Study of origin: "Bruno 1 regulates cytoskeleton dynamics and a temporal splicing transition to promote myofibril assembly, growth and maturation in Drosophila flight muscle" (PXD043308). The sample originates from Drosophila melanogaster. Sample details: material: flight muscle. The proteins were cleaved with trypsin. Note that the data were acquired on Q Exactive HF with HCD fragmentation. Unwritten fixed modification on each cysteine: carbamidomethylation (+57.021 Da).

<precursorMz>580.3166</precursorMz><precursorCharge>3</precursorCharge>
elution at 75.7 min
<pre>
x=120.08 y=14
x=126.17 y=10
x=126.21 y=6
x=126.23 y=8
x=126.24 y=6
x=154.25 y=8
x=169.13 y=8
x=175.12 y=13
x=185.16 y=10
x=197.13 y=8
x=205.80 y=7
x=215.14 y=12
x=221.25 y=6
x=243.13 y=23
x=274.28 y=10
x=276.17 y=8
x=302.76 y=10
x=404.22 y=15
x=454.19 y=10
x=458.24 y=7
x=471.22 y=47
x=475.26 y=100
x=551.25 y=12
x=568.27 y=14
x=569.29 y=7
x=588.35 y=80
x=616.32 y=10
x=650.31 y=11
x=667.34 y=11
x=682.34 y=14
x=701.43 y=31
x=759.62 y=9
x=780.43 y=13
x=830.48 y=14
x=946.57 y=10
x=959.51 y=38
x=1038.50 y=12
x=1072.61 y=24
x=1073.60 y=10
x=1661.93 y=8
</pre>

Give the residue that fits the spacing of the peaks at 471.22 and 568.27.
Peak-to-peak difference 97.05; matches proline (P), residue mass 97.05.

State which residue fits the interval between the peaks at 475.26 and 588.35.
Between the peaks lies a gap of 113.09, matching leucine or isoleucine (L/I), for which the residue mass is 113.08.

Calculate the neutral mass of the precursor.
The neutral mass is 1737.928 Da, from (m/z − 1.00728) × 3.

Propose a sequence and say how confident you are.
QDLNPVLEELIAQTR, confident, 99%

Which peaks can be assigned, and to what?
169.13	int(PV-CO)
175.12	y1
197.13	int(PV)
215.14	int(LE-CO)
243.13	int(LE)
276.17	y2
404.22	y3
454.19	b4-NH3
458.24	y4-NH3
471.22	b4
475.26	y4
551.25	b5-NH3
568.27	b5
588.35	y5
650.31	b6-NH3
667.34	b6
701.43	y6
780.43	b7
830.48	y7
959.51	y8
1038.50	b9
1072.61	y9

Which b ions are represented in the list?
b4, b5, b6, b7 and b9.

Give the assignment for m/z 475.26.
m/z 475.26 represents y4, namely the last 4 residues (AQTR), charge 1+.

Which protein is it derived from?
CDK5RAP3 protein homolog (CG30291, Q95SK3), residues 469 to 483.